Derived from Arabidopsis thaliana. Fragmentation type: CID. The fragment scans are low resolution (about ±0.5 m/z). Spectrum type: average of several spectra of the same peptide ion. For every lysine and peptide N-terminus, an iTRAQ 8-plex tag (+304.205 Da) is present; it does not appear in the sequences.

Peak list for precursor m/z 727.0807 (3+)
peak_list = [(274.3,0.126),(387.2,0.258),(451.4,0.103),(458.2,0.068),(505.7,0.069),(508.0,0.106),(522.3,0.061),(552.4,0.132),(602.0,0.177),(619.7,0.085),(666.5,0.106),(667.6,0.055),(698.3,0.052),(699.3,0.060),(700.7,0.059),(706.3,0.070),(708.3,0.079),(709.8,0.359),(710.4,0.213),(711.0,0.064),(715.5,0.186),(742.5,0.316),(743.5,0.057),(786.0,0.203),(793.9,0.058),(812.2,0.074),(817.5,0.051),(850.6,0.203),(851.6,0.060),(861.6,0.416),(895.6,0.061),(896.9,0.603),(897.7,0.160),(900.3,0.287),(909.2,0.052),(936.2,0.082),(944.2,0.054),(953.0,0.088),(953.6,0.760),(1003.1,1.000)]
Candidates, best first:
  FTTDQLLDLLQEAIVR: 0.90
Monoisotopic mass: 2178.2203 Da
Share of listed intensity explained: 50%
From protein: UBP1-associated protein 2C (UBA2C, Q9LKA4)
Order not fixed by the main ion series: F1-D4, Q5-D8, Q11-E12
Peak assignments: 274.3 [y2], 387.2 [y3], 619.7 [b8^2+], 706.3 [y12^2+], 715.5 [y6], 861.6 [b12^2+], 896.9 [b13^2+], 953.6 [b14^2+], 1003.1 [b15^2+]